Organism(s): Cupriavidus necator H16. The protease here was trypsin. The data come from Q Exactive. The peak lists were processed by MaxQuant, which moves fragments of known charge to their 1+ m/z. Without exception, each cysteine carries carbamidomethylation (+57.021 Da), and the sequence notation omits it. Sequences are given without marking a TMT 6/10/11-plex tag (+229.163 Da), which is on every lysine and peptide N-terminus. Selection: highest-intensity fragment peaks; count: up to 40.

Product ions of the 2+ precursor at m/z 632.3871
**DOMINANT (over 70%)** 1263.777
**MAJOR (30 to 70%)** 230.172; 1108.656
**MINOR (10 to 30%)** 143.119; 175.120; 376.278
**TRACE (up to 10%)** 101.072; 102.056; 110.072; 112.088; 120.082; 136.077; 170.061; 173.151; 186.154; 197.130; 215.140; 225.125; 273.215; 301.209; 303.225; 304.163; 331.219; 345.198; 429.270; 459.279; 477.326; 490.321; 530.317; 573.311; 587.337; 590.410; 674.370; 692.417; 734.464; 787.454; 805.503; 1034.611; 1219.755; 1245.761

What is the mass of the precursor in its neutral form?
Applying (m/z − 1.00728) × 2 yields 1262.760 Da.

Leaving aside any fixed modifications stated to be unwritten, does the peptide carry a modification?
No, there is none to report.

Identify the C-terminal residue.
Lysine, K.

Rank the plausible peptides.
  TQAGSITK 99%

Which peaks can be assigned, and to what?
376.278: y1
477.326: y2
590.410: y3
734.464: y5
805.503: y6
331.219: b1
459.279: b2
530.317: b3
587.337: b4
674.370: b5
787.454: b6
303.225: a1
1263.777: parent
101.072: Q immonium
230.172: whole tag